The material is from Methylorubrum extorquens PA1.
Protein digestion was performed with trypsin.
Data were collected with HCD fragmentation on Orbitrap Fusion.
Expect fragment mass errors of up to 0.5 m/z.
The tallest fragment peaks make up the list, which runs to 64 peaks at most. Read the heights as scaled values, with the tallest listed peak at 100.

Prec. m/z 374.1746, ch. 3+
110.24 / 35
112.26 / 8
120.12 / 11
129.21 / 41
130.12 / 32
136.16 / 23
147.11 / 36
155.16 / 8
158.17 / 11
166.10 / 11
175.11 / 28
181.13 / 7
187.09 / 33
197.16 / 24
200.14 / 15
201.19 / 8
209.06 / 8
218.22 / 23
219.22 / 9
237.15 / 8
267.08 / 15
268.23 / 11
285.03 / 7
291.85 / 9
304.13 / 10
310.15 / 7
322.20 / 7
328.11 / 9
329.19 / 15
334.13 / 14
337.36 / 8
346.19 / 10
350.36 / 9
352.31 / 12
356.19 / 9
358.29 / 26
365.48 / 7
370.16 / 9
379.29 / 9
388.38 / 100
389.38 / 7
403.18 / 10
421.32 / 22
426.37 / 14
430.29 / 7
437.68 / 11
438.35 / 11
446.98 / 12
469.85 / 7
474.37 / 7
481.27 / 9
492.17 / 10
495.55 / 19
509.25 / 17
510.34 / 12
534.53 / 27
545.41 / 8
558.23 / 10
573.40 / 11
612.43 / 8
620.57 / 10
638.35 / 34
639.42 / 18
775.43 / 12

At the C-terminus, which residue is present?
Lysine [K].

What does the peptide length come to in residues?
Residues: 9.

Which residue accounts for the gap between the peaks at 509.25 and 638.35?
Spacing 129.10 -> glutamate (E), residue mass 129.04.

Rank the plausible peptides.
MDVHEYQAK, probability 0.99

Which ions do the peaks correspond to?
147.11 = y1 +K; 218.22 = y2 +A; 509.25 = y4 +YQ; 638.35 = y5 +E; 437.68 = y7(2+) +VH; 495.55 = y8(2+) +D; 129.21 = y1-H2O; 200.14 = y2-H2O; 329.19 = y3-NH3 or b3-NH3; 346.19 = b3 or y3; 379.29 = b6-H2O(2+) or y6-H2O(2+); 388.38 = y6(2+) or b6(2+); 775.43 = y6 or b6; 110.24 = imm. H; 136.16 = imm. Y; 639.42 = y5+i